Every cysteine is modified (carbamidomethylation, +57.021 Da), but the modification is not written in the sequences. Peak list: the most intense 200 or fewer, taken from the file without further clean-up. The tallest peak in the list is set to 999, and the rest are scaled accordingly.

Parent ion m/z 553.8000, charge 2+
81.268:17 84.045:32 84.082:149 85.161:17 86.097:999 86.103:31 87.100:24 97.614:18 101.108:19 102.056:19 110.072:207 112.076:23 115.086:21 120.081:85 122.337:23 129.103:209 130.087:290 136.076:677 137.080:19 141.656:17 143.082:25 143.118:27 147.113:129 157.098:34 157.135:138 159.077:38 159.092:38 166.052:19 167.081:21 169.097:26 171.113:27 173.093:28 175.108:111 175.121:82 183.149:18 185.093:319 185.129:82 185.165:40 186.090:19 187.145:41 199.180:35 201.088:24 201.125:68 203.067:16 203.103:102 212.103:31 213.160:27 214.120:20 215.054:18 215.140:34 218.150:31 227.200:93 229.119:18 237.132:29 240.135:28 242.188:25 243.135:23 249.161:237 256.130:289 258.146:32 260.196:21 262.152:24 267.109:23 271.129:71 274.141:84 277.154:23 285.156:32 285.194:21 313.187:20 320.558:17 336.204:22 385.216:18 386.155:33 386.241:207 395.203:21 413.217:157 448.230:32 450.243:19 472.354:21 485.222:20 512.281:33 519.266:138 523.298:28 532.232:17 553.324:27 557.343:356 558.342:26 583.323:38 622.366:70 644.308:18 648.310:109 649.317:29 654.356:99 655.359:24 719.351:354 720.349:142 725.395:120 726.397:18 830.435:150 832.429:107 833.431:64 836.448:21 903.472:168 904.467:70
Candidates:
1) [Formyl]-ELDVVHPAAK 0.85
Modifications: formylation on the N-terminus | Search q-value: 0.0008 | Protein match: T-complex protein 1 subunit theta (SMACR_01988, A0A8S8ZQT0) | Position in protein: 74-83
Peak annotations: 84.045 Imm-E-H2O | 84.082 Imm-K-NH3 | 86.097 Imm-L/I | 87.100 Imm-L/I isotope | 101.108 Imm-K | 102.056 Imm-E | 110.072 Imm-H | 129.103 y1-H2O | 130.087 y1-NH3 | 147.113 y1 | 201.125 y2-NH3 | 218.150 y2 | 240.135 int PAA | 243.135 a2 | 262.152 y5^2+ | 271.129 b2 | 336.204 int VVH | 386.155 b3 | 386.241 y4 | 485.222 b4 | 523.298 y5 | 622.366 y6 | 836.448 y8

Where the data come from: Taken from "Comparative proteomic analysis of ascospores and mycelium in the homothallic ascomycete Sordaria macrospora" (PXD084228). This one is from Sordaria macrospora. Sample conditions: genotype: wild type; medium: SWG medium. Peptides were generated by digestion with trypsin. Fragmentation: HCD; instrument: Q Exactive HF.